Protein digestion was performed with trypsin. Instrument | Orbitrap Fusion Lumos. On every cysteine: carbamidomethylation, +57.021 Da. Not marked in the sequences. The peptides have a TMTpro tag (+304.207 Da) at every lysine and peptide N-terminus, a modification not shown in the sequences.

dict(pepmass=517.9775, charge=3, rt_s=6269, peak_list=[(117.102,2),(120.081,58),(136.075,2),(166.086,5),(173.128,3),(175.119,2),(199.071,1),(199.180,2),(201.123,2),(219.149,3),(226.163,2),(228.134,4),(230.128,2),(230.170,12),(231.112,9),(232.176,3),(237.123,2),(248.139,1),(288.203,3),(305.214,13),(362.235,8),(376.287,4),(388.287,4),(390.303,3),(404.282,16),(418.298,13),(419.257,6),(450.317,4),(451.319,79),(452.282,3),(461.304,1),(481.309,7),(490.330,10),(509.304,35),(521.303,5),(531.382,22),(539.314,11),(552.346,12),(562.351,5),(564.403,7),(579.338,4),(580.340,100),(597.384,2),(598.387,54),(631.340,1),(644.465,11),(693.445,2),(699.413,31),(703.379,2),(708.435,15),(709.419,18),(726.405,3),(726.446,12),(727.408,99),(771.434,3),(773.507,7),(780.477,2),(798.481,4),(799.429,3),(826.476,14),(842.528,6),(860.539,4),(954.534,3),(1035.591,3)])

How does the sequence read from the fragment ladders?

A precursor at m/z 517.9775 with charge 3+ means a neutral mass of 1550.911 Da.

y ions read from the C-terminal end; the starting point is water plus a proton (19.018):
y1 451.319: +432.301 = K(+304.21)
y2 598.387: +147.068 = F
y3 726.446: +128.059 = Q
Subtract the last y ion from the whole peptide (MH+): 825.47 = residues left unassigned

b ladder, starting at 1.007 for a proton, read from the N-terminus:
b1 362.235: +361.228 = G with the terminal +304.21
b2 509.304: +147.069 = F
b3 580.340: +71.036 = A
b4 727.408: +147.068 = F
b5 826.476: +99.068 = V
b6 954.534: +128.058 = Q
Last b ion to MH+ minus water: 579.37 = tentatively F + K(+304.21), order unknown

Sequence matched: GFAFVQFK (theoretical mass 1550.911 Da).

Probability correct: 99%
Matched peaks: 451.32: y1, 226.16: y1^2, 598.39: y2, 726.45: y3, 362.24: b1, 509.30: b2, 580.34: b3, 727.41: b4, 826.48: b5, 954.53: b6, 708.44: y3-18, 709.42: y3-17, 481.31: a2, 552.35: a3, 699.41: a4, 798.48: a5, 228.13: internal VQ, 120.08: imm(F), 305.21: intact tag
Probably co-isolated: LLIESLEK [z=3] - 531.38: b2, 644.47: b3, 693.45: y3, 773.51: b4, 780.48: y4, 860.54: b5